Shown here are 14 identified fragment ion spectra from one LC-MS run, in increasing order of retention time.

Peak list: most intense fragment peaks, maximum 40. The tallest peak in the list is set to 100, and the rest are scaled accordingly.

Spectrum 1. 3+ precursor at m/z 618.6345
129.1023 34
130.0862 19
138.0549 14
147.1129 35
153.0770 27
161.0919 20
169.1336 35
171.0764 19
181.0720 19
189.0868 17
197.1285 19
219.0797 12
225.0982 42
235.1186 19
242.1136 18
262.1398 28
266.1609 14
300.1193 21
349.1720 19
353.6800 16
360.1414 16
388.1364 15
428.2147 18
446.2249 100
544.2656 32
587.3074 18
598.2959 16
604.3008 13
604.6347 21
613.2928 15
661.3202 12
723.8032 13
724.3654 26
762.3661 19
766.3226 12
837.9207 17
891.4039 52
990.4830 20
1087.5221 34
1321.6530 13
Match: [+43.0058]-HSHKPHPVETSQPSDK
Assignment confidence: 99%
Alternative assignments: none
Modified residues: carbamylation on the N-terminus | Mass error: +0.0 ppm | Order taken from the database: S2-K4, P5-H6, S11-Q12
Peaks accounted for:
* 129.1023 = y1-H2O
* 130.0862 = y1-NH3
* 147.1129 = y1
* 153.0770 = a1
* 161.0919 = int(TS-CO)
* 169.1336 = int(PV-CO)
* 171.0764 = int(TS-H2O)
* 181.0720 = b1
* 189.0868 = int(TS)
* 197.1285 = int(PV)
* 225.0982 = int(SH)
* 235.1186 = int(PH)
* 262.1398 = y2
* 266.1609 = int(HK)
* 300.1193 = int(PSD)
* 349.1720 = y3
* 428.2147 = y4-H2O
* 446.2249 = y4
* 544.2656 = y10 2+
* 613.2928 = b5-NH3
* 661.3202 = y6
* 762.3661 = y7
* 891.4039 = y8
* 990.4830 = y9
* 1087.5221 = y10
* 1321.6530 = y12

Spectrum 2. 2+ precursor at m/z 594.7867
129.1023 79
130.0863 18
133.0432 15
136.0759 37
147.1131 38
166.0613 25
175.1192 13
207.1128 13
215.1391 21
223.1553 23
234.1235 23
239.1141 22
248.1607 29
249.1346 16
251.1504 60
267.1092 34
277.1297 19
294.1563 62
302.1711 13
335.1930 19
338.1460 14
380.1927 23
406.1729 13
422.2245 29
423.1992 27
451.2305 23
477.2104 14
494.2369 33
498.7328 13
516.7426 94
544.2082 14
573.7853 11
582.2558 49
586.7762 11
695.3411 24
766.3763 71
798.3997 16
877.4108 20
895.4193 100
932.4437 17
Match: [+43.0058]-LHEAIC[+57.0215]SSTK
Assignment confidence: 99%
Alternative assignments: none
Modified residues: carbamylation on the N-terminus and carbamidomethylation on C6 | Mass error: -1.4 ppm | Order taken from the database: none
Peaks accounted for:
* 129.1023 = a1
* 130.0863 = y1-NH3
* 133.0432 = C(cam) immonium
* 147.1131 = y1
* 239.1141 = int(HE-CO)
* 248.1607 = y2
* 267.1092 = int(HE)
* 294.1563 = b2
* 335.1930 = y3
* 338.1460 = int(HEA)
* 422.2245 = y4
* 423.1992 = b3
* 451.2305 = int(HEAI)
* 494.2369 = b4
* 516.7426 = y9 2+
* 582.2558 = y5
* 695.3411 = y6
* 766.3763 = y7
* 877.4108 = y8-H2O
* 895.4193 = y8

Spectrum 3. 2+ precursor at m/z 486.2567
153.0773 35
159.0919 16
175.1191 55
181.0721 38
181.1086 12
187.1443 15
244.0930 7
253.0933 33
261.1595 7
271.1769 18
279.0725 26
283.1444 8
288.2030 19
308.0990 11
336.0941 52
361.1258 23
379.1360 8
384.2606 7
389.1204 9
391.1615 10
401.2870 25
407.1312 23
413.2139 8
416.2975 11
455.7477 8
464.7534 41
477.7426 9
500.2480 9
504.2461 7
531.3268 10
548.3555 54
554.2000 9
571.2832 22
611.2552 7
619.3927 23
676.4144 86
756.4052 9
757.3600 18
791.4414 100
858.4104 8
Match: [+43.0058]-HDGAFLIR
Assignment confidence: 99%
Alternative assignments: none
Modified residues: carbamylation on the N-terminus | Mass error: +0.4 ppm | Order taken from the database: none
Peaks accounted for:
* 153.0773 = a1
* 175.1191 = y1
* 181.0721 = b1
* 244.0930 = int(DGA)
* 261.1595 = int(FL)
* 271.1769 = y2-NH3
* 288.2030 = y2
* 384.2606 = y3-NH3
* 391.1615 = int(DGAF)
* 401.2870 = y3
* 477.7426 = precursor-NH3 2+
* 531.3268 = y4-NH3
* 548.3555 = y4
* 619.3927 = y5
* 676.4144 = y6
* 791.4414 = y7

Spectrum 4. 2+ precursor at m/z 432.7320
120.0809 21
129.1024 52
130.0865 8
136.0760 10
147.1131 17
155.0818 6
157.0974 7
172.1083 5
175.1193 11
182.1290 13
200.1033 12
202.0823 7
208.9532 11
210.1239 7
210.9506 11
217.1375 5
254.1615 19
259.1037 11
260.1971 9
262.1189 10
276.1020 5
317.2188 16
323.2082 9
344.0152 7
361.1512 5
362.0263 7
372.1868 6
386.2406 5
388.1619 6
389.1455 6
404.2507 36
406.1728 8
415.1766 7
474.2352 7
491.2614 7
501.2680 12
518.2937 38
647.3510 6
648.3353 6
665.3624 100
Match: [+43.0058]-GVFNSGLK
Assignment confidence: 99%
Alternative assignments: none
Modified residues: carbamylation on the N-terminus | Mass error: -0.8 ppm | Order taken from the database: G1-V2
Peaks accounted for:
* 120.0809 = F immonium
* 129.1024 = y1-H2O
* 130.0865 = y1-NH3
* 147.1131 = y1
* 172.1083 = a2
* 200.1033 = b2
* 202.0823 = int(NS)
* 259.1037 = int(NSG)
* 260.1971 = y2
* 262.1189 = int(FN)
* 317.2188 = y3
* 372.1868 = int(NSGL)
* 386.2406 = y4-H2O
* 404.2507 = y4
* 406.1728 = int(FNSG)
* 501.2680 = y5-NH3
* 518.2937 = y5
* 647.3510 = y6-H2O
* 648.3353 = y6-NH3
* 665.3624 = y6

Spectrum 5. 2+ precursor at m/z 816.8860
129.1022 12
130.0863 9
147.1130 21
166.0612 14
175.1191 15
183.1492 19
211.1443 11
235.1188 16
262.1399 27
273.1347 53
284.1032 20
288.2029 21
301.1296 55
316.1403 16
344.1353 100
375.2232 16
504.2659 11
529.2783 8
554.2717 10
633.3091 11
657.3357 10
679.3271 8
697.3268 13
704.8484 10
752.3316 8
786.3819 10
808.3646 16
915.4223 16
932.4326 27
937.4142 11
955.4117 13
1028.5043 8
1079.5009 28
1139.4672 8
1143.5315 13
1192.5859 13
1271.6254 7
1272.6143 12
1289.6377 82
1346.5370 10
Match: [+43.0058]-YHPLFGNQEELDK
Assignment confidence: 99%
Alternative assignments: none
Modified residues: carbamylation on the N-terminus | Mass error: -0.3 ppm | Order taken from the database: Y1-H2, G6-Q8
Peaks accounted for:
* 129.1022 = y1-H2O
* 130.0863 = y1-NH3
* 147.1130 = y1
* 183.1492 = int(PL-CO)
* 211.1443 = int(PL)
* 235.1188 = int(HP)
* 262.1399 = y2
* 316.1403 = a2
* 344.1353 = b2
* 375.2232 = y3
* 504.2659 = y4
* 529.2783 = int(PLFGN)
* 554.2717 = b4
* 633.3091 = y5
* 657.3357 = int(PLFGNQ)
* 704.8484 = y12-H2O 2+
* 932.4326 = y8
* 1079.5009 = y9
* 1192.5859 = y10
* 1271.6254 = y11-H2O
* 1272.6143 = y11-NH3
* 1289.6377 = y11

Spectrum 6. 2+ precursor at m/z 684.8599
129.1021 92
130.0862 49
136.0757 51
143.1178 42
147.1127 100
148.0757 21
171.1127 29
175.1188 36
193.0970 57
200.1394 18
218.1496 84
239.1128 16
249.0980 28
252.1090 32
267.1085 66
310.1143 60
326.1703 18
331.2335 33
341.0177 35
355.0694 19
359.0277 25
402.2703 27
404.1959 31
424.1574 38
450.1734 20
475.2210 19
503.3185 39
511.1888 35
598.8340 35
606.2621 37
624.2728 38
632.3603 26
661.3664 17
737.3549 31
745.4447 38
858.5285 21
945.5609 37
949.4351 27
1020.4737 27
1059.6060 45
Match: [+43.0058]-EHNSILETALAK
Assignment confidence: 99%
Alternative assignments: none
Modified residues: carbamylation on the N-terminus | Mass error: +0.6 ppm | Order taken from the database: none
Peaks accounted for:
* 129.1021 = y1-H2O
* 130.0862 = y1-NH3
* 147.1127 = y1
* 200.1394 = y2-H2O
* 218.1496 = y2
* 252.1090 = int(HN)
* 310.1143 = b2
* 331.2335 = y3
* 402.2703 = y4
* 424.1574 = b3
* 475.2210 = b8-H2O 2+
* 503.3185 = y5
* 511.1888 = b4
* 598.8340 = y11 2+
* 606.2621 = b5-H2O
* 624.2728 = b5
* 632.3603 = y6
* 737.3549 = b6
* 745.4447 = y7
* 858.5285 = y8
* 945.5609 = y9
* 949.4351 = b8-H2O
* 1020.4737 = b9-H2O
* 1059.6060 = y10

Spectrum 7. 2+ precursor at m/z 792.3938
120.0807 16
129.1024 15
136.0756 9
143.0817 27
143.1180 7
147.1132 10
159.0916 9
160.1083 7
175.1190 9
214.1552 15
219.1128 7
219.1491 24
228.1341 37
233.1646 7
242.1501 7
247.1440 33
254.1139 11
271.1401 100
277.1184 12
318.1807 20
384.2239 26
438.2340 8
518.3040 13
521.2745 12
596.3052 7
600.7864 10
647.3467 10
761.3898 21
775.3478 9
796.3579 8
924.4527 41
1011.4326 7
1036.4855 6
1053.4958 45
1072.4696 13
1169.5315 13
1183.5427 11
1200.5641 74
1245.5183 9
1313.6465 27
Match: [+43.0058]-VQIFEYNENTRK
Assignment confidence: 99%
Alternative assignments: none
Modified residues: carbamylation on the N-terminus | Mass error: -0.6 ppm | Order taken from the database: N9-R11
Peaks accounted for:
* 120.0807 = F immonium
* 129.1024 = y1-H2O
* 136.0756 = Y immonium
* 143.0817 = b1
* 147.1132 = y1
* 214.1552 = int(QI-CO)
* 242.1501 = int(QI)
* 254.1139 = b2-NH3
* 271.1401 = b2
* 277.1184 = int(FE)
* 384.2239 = b3
* 518.3040 = y4
* 600.7864 = y9 2+
* 647.3467 = y5
* 761.3898 = y6
* 924.4527 = y7
* 1053.4958 = y8
* 1183.5427 = y9-NH3
* 1200.5641 = y9
* 1313.6465 = y10
Further peaks fit a co-eluting peptide: VFAVSDLEEGTYQK/2 at m/z 793.39, with b2 247.1440, b3 318.1807, y3 438.2340, y5 596.3052, y10 1169.5315

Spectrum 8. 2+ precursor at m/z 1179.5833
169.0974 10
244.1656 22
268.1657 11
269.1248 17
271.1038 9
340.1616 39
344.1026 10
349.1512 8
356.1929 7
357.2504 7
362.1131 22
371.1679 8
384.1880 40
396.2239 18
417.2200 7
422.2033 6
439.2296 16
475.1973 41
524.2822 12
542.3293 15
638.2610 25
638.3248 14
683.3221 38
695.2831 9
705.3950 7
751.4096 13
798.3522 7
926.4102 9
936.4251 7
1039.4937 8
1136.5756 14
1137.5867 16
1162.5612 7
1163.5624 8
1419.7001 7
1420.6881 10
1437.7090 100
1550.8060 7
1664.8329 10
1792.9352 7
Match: [+42.0106]-GAPAVQQNIPSTLLQDHENQR
Assignment confidence: 90%
Alternative assignments: none
Modified residues: acetylation on the N-terminus | Mass error: -8.6 ppm | Order taken from the database: G1-Q7, P10-L13, H17-E18, N19-R21
Peaks accounted for:
* 268.1657 = int(PAV)
* 356.1929 = int(VQQ)
* 371.1679 = int(QQN)
* 396.2239 = int(PAVQ)
* 417.2200 = y3
* 524.2822 = int(PAVQQ)
* 638.3248 = int(PAVQQN)
* 683.3221 = y5
* 798.3522 = y6
* 926.4102 = y7
* 1039.4937 = y8
* 1419.7001 = y12-H2O
* 1420.6881 = y12-NH3
* 1437.7090 = y12
* 1550.8060 = y13
* 1664.8329 = y14

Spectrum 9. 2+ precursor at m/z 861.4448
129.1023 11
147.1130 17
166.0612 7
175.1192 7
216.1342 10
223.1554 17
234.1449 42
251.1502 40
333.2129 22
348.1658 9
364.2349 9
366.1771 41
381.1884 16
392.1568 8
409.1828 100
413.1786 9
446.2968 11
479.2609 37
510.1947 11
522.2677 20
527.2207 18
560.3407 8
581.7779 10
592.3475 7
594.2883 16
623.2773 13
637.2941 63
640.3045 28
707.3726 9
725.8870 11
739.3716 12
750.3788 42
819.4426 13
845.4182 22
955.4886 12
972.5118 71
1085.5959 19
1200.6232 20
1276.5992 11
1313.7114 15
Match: [+43.0058]-DIHLDLPSNNNLVSK
Assignment confidence: 99%
Alternative assignments: none
Modified residues: carbamylation on the N-terminus | Mass error: +0.4 ppm | Order taken from the database: D1-I2, P7-N10
Peaks accounted for:
* 129.1023 = y1-H2O
* 147.1130 = y1
* 216.1342 = y2-H2O
* 223.1554 = int(IH-CO)
* 234.1449 = y2
* 251.1502 = int(IH)
* 333.2129 = y3
* 364.2349 = int(IHL)
* 366.1771 = int(HLD)
* 381.1884 = a3
* 409.1828 = b3
* 413.1786 = int(PSNN)
* 446.2968 = y4
* 479.2609 = int(IHLD)
* 522.2677 = b4
* 527.2207 = int(PSNNN)
* 560.3407 = y5
* 581.7779 = b10 2+
* 637.2941 = b5
* 640.3045 = int(PSNNNL)
* 725.8870 = y13 2+
* 750.3788 = b6
* 955.4886 = y9-NH3
* 972.5118 = y9
* 1085.5959 = y10
* 1200.6232 = y11
* 1276.5992 = b11
* 1313.7114 = y12

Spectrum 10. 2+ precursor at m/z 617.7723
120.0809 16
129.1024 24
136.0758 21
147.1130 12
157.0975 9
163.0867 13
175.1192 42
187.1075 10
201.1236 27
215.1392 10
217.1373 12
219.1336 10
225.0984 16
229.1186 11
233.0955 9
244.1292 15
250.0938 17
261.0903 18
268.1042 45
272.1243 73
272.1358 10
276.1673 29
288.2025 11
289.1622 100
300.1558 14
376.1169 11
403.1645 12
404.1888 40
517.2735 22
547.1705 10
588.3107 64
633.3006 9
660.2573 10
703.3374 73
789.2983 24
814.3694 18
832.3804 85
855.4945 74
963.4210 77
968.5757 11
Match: [+43.0058]-DIMEDAIDNR
Assignment confidence: 99%
Alternative assignments: none
Modified residues: carbamylation on the N-terminus | Mass error: +0.4 ppm | Order taken from the database: D1-I2
Peaks accounted for:
* 175.1192 = y1
* 201.1236 = int(ID-CO)
* 229.1186 = int(ID)
* 233.0955 = int(ME-CO)
* 244.1292 = a2
* 261.0903 = int(ME)
* 272.1243 = b2
* 272.1358 = y2-NH3
* 289.1622 = y2
* 300.1558 = int(DAI)
* 376.1169 = int(MED)
* 403.1645 = b3
* 404.1888 = y3
* 517.2735 = y4
* 588.3107 = y5
* 703.3374 = y6
* 814.3694 = y7-H2O
* 832.3804 = y7
* 963.4210 = y8

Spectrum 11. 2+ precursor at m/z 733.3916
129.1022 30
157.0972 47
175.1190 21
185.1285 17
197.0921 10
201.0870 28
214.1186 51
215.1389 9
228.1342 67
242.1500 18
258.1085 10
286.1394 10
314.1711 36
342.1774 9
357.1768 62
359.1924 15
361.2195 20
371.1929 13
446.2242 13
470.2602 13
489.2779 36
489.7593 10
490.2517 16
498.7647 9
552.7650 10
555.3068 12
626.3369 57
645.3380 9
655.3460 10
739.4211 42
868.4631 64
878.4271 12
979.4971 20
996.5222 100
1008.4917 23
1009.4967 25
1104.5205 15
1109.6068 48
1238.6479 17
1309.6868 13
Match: [+43.0058]-LAEIQELHQSVR
Assignment confidence: 99%
Alternative assignments: none
Modified residues: carbamylation on the N-terminus | Mass error: +0.1 ppm | Order taken from the database: S10-V11
Peaks accounted for:
* 129.1022 = a1
* 157.0972 = b1
* 175.1190 = y1
* 201.0870 = int(AE)
* 228.1342 = b2
* 242.1500 = int(IQ)
* 258.1085 = int(QE)
* 314.1711 = int(AEI)
* 357.1768 = b3
* 361.2195 = y3
* 371.1929 = int(EIQ)
* 470.2602 = b4
* 489.2779 = y4
* 489.7593 = y8-H2O 2+
* 490.2517 = y8-NH3 2+
* 498.7647 = y8 2+
* 555.3068 = y9 2+
* 626.3369 = y5
* 655.3460 = y11 2+
* 739.4211 = y6
* 868.4631 = y7
* 979.4971 = y8-NH3
* 996.5222 = y8
* 1109.6068 = y9
* 1238.6479 = y10
* 1309.6868 = y11

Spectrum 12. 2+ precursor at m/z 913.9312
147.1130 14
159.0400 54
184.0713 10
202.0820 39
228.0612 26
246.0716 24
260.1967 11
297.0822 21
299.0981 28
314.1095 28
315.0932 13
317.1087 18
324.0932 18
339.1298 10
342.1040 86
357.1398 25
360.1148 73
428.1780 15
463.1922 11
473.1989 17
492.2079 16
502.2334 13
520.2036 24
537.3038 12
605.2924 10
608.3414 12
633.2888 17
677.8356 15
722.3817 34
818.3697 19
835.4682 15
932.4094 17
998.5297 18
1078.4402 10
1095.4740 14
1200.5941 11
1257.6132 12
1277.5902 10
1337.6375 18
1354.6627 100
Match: [+43.0058]-DSNIPGSDYINANYIK
Assignment confidence: 99%
Alternative assignments: none
Modified residues: carbamylation on the N-terminus | Mass error: -0.2 ppm | Order taken from the database: S7-D8, N13-Y14
Peaks accounted for:
* 147.1130 = y1
* 159.0400 = b1
* 184.0713 = int(SN-H2O)
* 202.0820 = int(SN)
* 228.0612 = b2-H2O
* 246.0716 = b2
* 260.1967 = y2
* 342.1040 = b3-H2O
* 357.1398 = int(PGSD)
* 360.1148 = b3
* 463.1922 = int(NANY)
* 473.1989 = b4
* 520.2036 = int(PGSDY)
* 537.3038 = y4
* 608.3414 = y5
* 633.2888 = int(PGSDYI)
* 677.8356 = y12 2+
* 722.3817 = y6
* 835.4682 = y7
* 998.5297 = y8
* 1200.5941 = y10
* 1257.6132 = y11
* 1337.6375 = y12-NH3
* 1354.6627 = y12

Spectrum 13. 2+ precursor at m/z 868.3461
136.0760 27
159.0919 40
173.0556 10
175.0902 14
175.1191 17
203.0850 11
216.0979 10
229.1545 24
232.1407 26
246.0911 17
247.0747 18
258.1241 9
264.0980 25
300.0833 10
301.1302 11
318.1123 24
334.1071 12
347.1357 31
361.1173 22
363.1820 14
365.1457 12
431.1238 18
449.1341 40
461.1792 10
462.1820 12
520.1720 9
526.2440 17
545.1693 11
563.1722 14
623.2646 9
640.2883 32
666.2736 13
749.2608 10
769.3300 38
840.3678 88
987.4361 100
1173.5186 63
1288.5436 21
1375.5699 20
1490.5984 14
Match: [+43.0058]-AMDSDWFAENYMGR
Assignment confidence: 99%
Alternative assignments: none
Modified residues: carbamylation on the N-terminus | Mass error: +0.6 ppm | Order taken from the database: A1-M2
Peaks accounted for:
* 136.0760 = Y immonium
* 159.0919 = W immonium
* 175.1191 = y1
* 232.1407 = y2
* 246.0911 = b2
* 247.0747 = int(MD)
* 334.1071 = int(MDS)
* 361.1173 = b3
* 363.1820 = y3
* 449.1341 = int(MDSD)
* 526.2440 = y4
* 545.1693 = b5-H2O
* 563.1722 = b5
* 623.2646 = y5-NH3
* 640.2883 = y5
* 749.2608 = b6
* 769.3300 = y6
* 840.3678 = y7
* 987.4361 = y8
* 1173.5186 = y9
* 1288.5436 = y10
* 1375.5699 = y11
* 1490.5984 = y12

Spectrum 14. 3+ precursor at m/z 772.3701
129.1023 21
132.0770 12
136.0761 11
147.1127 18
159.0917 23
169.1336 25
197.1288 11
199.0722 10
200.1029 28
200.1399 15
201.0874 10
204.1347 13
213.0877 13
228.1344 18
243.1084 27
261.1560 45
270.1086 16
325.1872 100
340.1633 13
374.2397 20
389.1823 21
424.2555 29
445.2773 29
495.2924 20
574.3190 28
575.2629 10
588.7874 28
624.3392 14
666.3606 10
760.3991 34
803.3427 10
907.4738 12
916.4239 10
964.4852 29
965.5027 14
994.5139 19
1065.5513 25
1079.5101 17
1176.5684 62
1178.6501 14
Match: [+43.0058]-AQPVQVAEGSEPDGFWEALGGK
Assignment confidence: 99%
Alternative assignments: none
Modified residues: carbamylation on the N-terminus | Mass error: +0.8 ppm | Order taken from the database: A1-Q2, V4-V6, A7-E11
Peaks accounted for:
* 129.1023 = y1-H2O
* 147.1127 = y1
* 159.0917 = W immonium
* 169.1336 = int(PV-CO)
* 197.1288 = int(PV)
* 200.1399 = int(VQ-CO)
* 201.0874 = int(AE)
* 204.1347 = y2
* 213.0877 = int(PD)
* 228.1344 = int(VQ)
* 243.1084 = b2
* 261.1560 = y3
* 270.1086 = int(PDG)
* 325.1872 = int(QPV)
* 340.1633 = b3
* 374.2397 = y4
* 424.2555 = int(PVQV)
* 445.2773 = y5
* 495.2924 = int(PVQVA)
* 574.3190 = y6
* 588.7874 = y11 2+
* 624.3392 = int(PVQVAE)
* 666.3606 = b6
* 760.3991 = y7
* 907.4738 = y8
* 964.4852 = y9
* 1079.5101 = y10
* 1176.5684 = y11

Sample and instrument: The sample derives from Homo sapiens. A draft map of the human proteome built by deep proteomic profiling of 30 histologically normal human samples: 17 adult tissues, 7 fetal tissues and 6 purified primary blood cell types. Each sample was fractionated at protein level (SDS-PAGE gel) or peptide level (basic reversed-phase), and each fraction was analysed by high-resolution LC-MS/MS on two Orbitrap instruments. Proteins were cut into peptides with trypsin. Fragmented using HCD.